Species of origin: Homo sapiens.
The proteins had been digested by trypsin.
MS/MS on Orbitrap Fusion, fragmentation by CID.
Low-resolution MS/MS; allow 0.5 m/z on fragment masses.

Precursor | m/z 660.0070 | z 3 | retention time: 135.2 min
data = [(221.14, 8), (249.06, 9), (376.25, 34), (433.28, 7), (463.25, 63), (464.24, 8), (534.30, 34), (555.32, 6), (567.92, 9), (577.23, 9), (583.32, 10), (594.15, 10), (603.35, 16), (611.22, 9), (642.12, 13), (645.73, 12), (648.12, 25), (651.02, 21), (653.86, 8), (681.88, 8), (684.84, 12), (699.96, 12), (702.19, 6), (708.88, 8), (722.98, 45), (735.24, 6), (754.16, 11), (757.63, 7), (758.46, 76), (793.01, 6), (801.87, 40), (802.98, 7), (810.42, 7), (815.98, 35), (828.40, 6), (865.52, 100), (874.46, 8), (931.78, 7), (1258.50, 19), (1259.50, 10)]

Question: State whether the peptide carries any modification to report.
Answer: Yes. Reportable: a TMT 6/10/11-plex tag on K15.

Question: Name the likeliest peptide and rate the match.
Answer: VLQLTSWDEDAWASK[TMT6plex] (almost certain)

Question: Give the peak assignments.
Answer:
mz,ion
758.46,b13++
463.25,y2
722.98,b12++
801.87,b14++
376.25,y1
534.30,y3
1258.50,b11
1259.50,b11 isotope
594.15,b10++
653.86,p-H2O+++
464.24,y2 isotope
874.46,y13-H2O++
828.40,b7
555.32,b5
793.01,b14-H2O++

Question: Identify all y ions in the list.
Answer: y1, y2 and y3.

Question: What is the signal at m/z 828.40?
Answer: For m/z 828.40, the assignment is b7: the first 7 residues (VLQLTSW), charge 1+.